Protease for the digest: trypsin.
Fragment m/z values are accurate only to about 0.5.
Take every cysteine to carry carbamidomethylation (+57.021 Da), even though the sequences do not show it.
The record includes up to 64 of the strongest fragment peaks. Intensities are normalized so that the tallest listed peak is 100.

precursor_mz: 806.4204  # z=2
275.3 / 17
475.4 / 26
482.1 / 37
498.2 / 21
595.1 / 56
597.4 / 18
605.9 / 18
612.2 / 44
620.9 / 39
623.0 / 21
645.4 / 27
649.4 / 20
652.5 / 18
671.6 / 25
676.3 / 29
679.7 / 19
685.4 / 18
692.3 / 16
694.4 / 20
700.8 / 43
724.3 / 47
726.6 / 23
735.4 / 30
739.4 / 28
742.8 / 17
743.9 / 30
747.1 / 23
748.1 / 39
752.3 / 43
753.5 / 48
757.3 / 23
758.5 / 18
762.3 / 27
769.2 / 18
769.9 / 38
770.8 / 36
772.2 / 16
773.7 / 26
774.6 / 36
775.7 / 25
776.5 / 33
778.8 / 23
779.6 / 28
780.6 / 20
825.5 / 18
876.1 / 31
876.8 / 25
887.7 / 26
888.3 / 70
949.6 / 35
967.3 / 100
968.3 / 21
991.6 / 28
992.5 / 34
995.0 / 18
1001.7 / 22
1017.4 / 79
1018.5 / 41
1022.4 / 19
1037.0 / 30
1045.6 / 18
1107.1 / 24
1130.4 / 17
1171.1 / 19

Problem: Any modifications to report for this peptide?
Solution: Yes. On the peptide: cyclisation to pyroglutamate on the N-terminus.

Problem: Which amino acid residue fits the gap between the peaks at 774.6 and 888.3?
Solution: The separation is 113.7, consistent with asparagine (N) at residue mass 114.0.

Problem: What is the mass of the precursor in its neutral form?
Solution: 1610.826 Da, found by subtracting 1.00728 from the m/z and multiplying the difference by 2.

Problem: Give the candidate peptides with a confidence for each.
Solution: [-17.0265]-QIEQLENEAVAEKK (99%)

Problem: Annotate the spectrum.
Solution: y2 (275.3); y4 (475.4); b4 (482.1); b5 (595.1); y6 (645.4); y12++ (694.4); b6 (724.3); y7-NH3 (757.3); y7 (774.6); y8 (888.3); b8 (967.3); b8 isotope (968.3); y9 (1017.4); y9 isotope (1018.5); y10 (1130.4)